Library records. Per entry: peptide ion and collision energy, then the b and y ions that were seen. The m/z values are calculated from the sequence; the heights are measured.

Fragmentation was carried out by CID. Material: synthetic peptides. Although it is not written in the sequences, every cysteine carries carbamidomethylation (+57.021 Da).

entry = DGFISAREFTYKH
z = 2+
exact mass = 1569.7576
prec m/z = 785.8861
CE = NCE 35
mz;Rel. Int.;annotation
284.172;2;y(2)
320.124;3;b(3)
374.193;1;b(7)^2+
433.208;1;b(4)
447.235;2;y(3)
490.751;1;y(7)^2+
512.248;1;b(9)^2+
520.240;1;b(5)
526.270;1;y(8)^2+
548.283;3;y(4)
562.772;1;b(10)^2+
569.786;2;y(9)^2+
591.277;1;b(6)
626.328;2;y(10)^2+
644.304;1;b(11)^2+
695.351;4;y(5)
699.862;3;y(11)^2+
708.351;4;b(12)^2+
728.373;37;y(12)^2+
747.378;5;b(7)
824.394;2;y(6)
876.421;6;b(8)
980.495;3;y(7)
1023.489;10;b(9)
1051.532;3;y(8)
1124.537;14;b(10)
1138.564;7;y(9)
1251.648;1;y(10)
1287.600;30;b(11)
1398.716;3;y(11)
1415.695;100;b(12)
1455.738;1;y(12)

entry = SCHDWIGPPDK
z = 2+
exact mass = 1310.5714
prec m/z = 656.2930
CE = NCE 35
mz;Rel. Int.;annotation
248.070;2;b(2)
257.137;1;y(5)^2+
262.140;2;y(2)
359.193;6;y(3)
385.129;6;b(3)
400.163;1;b(6)^2+
406.719;1;y(7)^2+
428.674;1;b(7)^2+
456.245;25;y(4)
464.232;1;y(8)^2+
477.200;2;b(8)^2+
500.156;14;b(4)
513.267;46;y(5)
532.762;100;y(9)^2+
583.240;4;b(10)^2+
612.777;11;y(10)^2+
626.351;24;y(6)
686.235;16;b(5)
799.319;42;b(6)
812.430;28;y(7)
856.341;27;b(7)
927.457;26;y(8)
953.393;4;b(8)
1050.446;2;b(9)
1064.516;22;y(9)
1165.473;3;b(10)

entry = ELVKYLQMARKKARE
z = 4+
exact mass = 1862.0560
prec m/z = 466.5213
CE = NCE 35
mz;Rel. Int.;annotation
148.060;1;y(1)
188.103;1;y(3)^2+
211.134;1;y(5)^3+
235.652;2;b(4)^2+
243.134;4;b(2)
252.150;5;y(4)^2+
263.168;1;y(6)^3+
286.847;1;y(7)^3+
304.162;1;y(2)
316.198;2;y(5)^2+
317.184;2;b(5)^2+
330.527;8;y(8)^3+
342.202;1;b(3)
373.213;11;y(9)^3+
373.726;11;b(6)^2+
375.199;6;y(3)
394.248;2;y(6)^2+
411.566;13;b(10)^3+
429.767;47;y(7)^2+
437.755;2;b(7)^2+
465.263;1;y(11)^3+
470.297;1;b(4)
520.641;1;b(13)^3+
538.794;1;b(9)^2+
559.317;100;y(9)^2+
572.675;8;b(14)^3+
578.678;9;y(14)^3+
631.389;1;y(5)
633.361;1;b(5)
680.892;1;b(11)^2+
697.390;9;y(11)^2+
746.445;3;b(6)
761.438;1;y(12)^2+
780.458;1;b(13)^2+
787.490;1;y(6)
858.509;1;b(14)^2+
858.527;1;y(7)
874.503;1;b(7)

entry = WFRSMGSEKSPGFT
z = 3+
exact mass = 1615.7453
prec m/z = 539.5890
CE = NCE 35
mz;Rel. Int.;annotation
267.134;1;y(2)
289.148;1;b(4)^2+
318.671;1;y(6)^2+
324.155;1;y(3)
334.155;2;b(2)
354.668;2;b(5)^2+
383.179;1;b(6)^2+
383.193;1;y(7)^2+
421.208;2;y(4)
426.695;4;b(7)^2+
426.709;4;y(8)^2+
455.219;1;y(9)^2+
490.256;11;b(3)
491.216;5;b(8)^2+
508.240;3;y(5)
555.263;1;b(9)^2+
577.288;1;b(4)
598.779;4;b(10)^2+
636.335;4;y(6)
642.306;8;y(12)^2+
647.306;1;b(11)^2+
675.817;7;b(12)^2+
708.329;5;b(5)
715.840;8;y(13)^2+
749.351;100;b(13)^2+
765.350;5;b(6)
765.378;5;y(7)
852.382;2;b(7)
852.410;2;y(8)
909.431;1;y(9)
981.425;2;b(8)
1040.472;1;y(10)
1109.520;1;b(9)

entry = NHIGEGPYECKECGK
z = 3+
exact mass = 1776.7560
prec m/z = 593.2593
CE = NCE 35
mz;Rel. Int.;annotation
183.100;1;b(3)^2+
204.134;1;y(2)
252.109;17;b(2)
276.132;1;b(5)^2+
311.155;1;y(5)^2+
353.169;1;b(7)^2+
364.165;4;y(3)
365.193;13;b(3)
391.170;10;y(6)^2+
422.215;1;b(4)
434.701;1;b(8)^2+
455.691;1;y(7)^2+
493.208;3;y(4)
499.222;1;b(9)^2+
537.223;1;y(8)^2+
551.257;5;b(5)
579.238;1;b(10)^2+
585.750;2;y(9)^2+
608.279;2;b(6)
614.260;15;y(10)^2+
621.302;2;y(5)
643.285;1;b(11)^2+
678.782;4;y(11)^2+
705.331;1;b(7)
707.292;100;y(12)^2+
707.806;100;b(12)^2+
763.834;100;y(13)^2+
781.333;5;y(6)
787.822;1;b(13)^2+
816.333;3;b(14)^2+
832.364;1;y(14)^2+
868.395;2;b(8)
910.376;3;y(7)
997.437;3;b(9)
1073.439;1;y(8)
1157.468;1;b(10)
1170.492;1;y(9)
1227.513;1;y(10)
1285.563;1;b(11)
1356.556;1;y(11)
1413.577;1;y(12)
1414.606;1;b(12)

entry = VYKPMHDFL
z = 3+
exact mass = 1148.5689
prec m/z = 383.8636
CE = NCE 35
mz;Rel. Int.;annotation
132.102;16;y(1)
196.121;1;b(3)^2+
244.647;1;b(4)^2+
263.139;16;b(2)
266.132;1;y(4)^2+
279.170;9;y(2)
310.167;2;b(5)^2+
378.697;2;b(6)^2+
380.178;1;y(6)^2+
391.234;1;b(3)
394.197;1;y(3)
436.210;48;b(7)^2+
444.226;41;y(7)^2+
488.287;1;b(4)
509.744;95;b(8)^2+
525.758;100;y(8)^2+
531.256;2;y(4)
619.327;1;b(5)
662.297;1;y(5)
756.386;19;b(6)
759.349;10;y(6)
871.413;1;b(7)
887.444;1;y(7)

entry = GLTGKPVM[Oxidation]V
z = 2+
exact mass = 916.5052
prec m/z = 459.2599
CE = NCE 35
mz;Rel. Int.;annotation
171.113;15;b(2)
229.142;1;b(5)^2+
265.122;12;y(2)
272.160;15;b(3)
295.173;1;y(5)^2+
327.203;1;b(7)^2+
329.182;2;b(4)
364.190;1;y(3)
374.207;44;y(7)^2+
400.720;100;b(8)^2+
430.749;13;y(8)^2+
554.330;1;b(6)
589.338;3;y(5)
646.359;24;y(6)
653.398;13;b(7)
747.407;57;y(7)
800.433;18;b(8)

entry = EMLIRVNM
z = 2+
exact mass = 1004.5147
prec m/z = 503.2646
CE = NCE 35
mz;Rel. Int.;annotation
150.058;5;y(1)
261.090;10;b(2)
264.101;36;y(2)
316.681;1;y(5)^2+
322.183;1;b(5)^2+
363.170;16;y(3)
373.223;12;y(6)^2+
374.174;9;b(3)
428.739;8;b(7)^2+
438.743;3;y(7)^2+
487.258;5;b(4)
519.271;100;y(4)
632.355;34;y(5)
643.360;3;b(5)
742.428;5;b(6)
745.439;26;y(6)
856.471;4;b(7)
876.479;1;y(7)

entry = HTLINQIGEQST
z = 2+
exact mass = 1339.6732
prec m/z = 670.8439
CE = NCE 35
mz;Rel. Int.;annotation
207.098;2;y(2)
239.114;1;b(2)
335.156;9;y(3)
352.198;2;b(3)
354.195;1;b(6)^2+
410.737;2;b(7)^2+
439.248;1;b(8)^2+
464.199;2;y(4)
465.282;24;b(4)
521.220;22;y(5)
567.799;16;b(10)^2+
579.325;8;b(5)
611.315;100;b(11)^2+
634.304;16;y(6)
707.383;21;b(6)
762.363;7;y(7)
820.468;71;b(7)
876.406;24;y(8)
877.489;17;b(8)
989.490;3;y(9)
1006.532;26;b(9)
1102.574;1;y(10)
1134.590;28;b(10)
1203.622;1;y(11)
1221.622;1;b(11)

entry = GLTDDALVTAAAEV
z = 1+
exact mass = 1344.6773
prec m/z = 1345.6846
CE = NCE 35
mz;Rel. Int.;annotation
387.187;1;b(4)
389.203;1;y(4)
460.240;1;y(5)
502.214;1;b(5)
561.288;2;y(6)
573.251;2;b(6)
660.356;4;y(7)
686.336;5;b(7)
773.440;4;y(8)
785.404;24;b(8)
844.477;3;y(9)
886.452;14;b(9)
957.489;31;b(10)
959.504;1;y(10)
1028.526;50;b(11)
1074.531;1;y(11)
1099.563;69;b(12)
1175.579;1;y(12)
1228.606;100;b(13)
1288.663;1;y(13)

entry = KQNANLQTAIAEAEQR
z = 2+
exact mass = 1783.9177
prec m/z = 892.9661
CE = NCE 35
mz;Rel. Int.;annotation
257.161;1;b(2)
303.178;21;y(2)
371.204;2;b(3)
432.220;6;y(3)
442.241;5;b(4)
444.233;1;y(8)^2+
485.259;2;b(9)^2+
503.257;42;y(4)
556.284;6;b(5)
577.320;1;b(11)^2+
615.328;3;y(11)^2+
632.300;27;y(5)
669.368;12;b(6)
672.349;1;y(12)^2+
677.360;1;b(13)^2+
703.337;100;y(6)
797.426;19;b(7)
816.421;42;y(7)
828.919;25;y(15)^2+
887.458;15;y(8)
898.474;2;b(8)
969.511;11;b(9)
988.506;80;y(9)
1082.595;31;b(10)
1116.564;76;y(10)
1153.632;14;b(11)
1229.648;45;y(11)
1282.675;24;b(12)
1343.691;36;y(12)
1353.712;6;b(13)
1414.729;21;y(13)
1482.755;23;b(14)
1528.771;37;y(14)
1610.813;5;b(15)
1656.830;3;y(15)

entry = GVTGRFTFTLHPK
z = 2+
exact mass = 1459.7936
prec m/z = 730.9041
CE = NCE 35
mz;Rel. Int.;annotation
244.166;27;y(2)
258.145;1;b(3)
315.166;1;b(4)
360.195;1;b(7)^2+
381.224;7;y(3)
422.240;1;y(7)^2+
471.267;8;b(5)
484.253;3;b(9)^2+
494.309;3;y(4)
495.774;2;y(8)^2+
573.825;3;y(9)^2+
595.356;34;y(5)
602.335;4;y(10)^2+
609.325;31;b(11)^2+
618.336;7;b(6)
657.851;11;b(12)^2+
702.393;12;y(12)^2+
719.383;4;b(7)
742.425;2;y(6)
843.472;2;y(7)
866.452;5;b(8)
967.500;7;b(9)
990.541;7;y(8)
1080.584;61;b(10)
1146.642;1;y(9)
1203.663;1;y(10)
1217.643;100;b(11)
1304.711;1;y(11)
1314.695;2;b(12)
1403.779;1;y(12)

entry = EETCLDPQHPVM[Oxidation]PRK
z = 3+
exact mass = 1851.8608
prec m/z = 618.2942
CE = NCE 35
mz;Rel. Int.;annotation
200.637;1;y(3)^2+
259.092;1;b(2)
274.155;1;y(4)^2+
303.214;1;y(2)
360.140;1;b(3)
372.215;7;y(6)^2+
400.267;1;y(3)
440.745;4;y(7)^2+
504.774;1;y(8)^2+
520.171;1;b(4)
547.302;1;y(4)
553.300;100;y(9)^2+
555.730;1;b(9)^2+
604.256;1;b(10)^2+
610.814;35;y(10)^2+
633.255;1;b(5)
646.370;1;y(5)
667.356;13;y(11)^2+
727.308;1;b(12)^2+
743.423;2;y(6)
747.371;12;y(12)^2+
748.282;6;b(6)
775.834;1;b(13)^2+
797.895;16;y(13)^2+
845.335;1;b(7)
862.416;1;y(14)^2+
880.482;1;y(7)
973.393;1;b(8)
1008.541;1;y(8)
1105.594;1;y(9)
1110.452;1;b(9)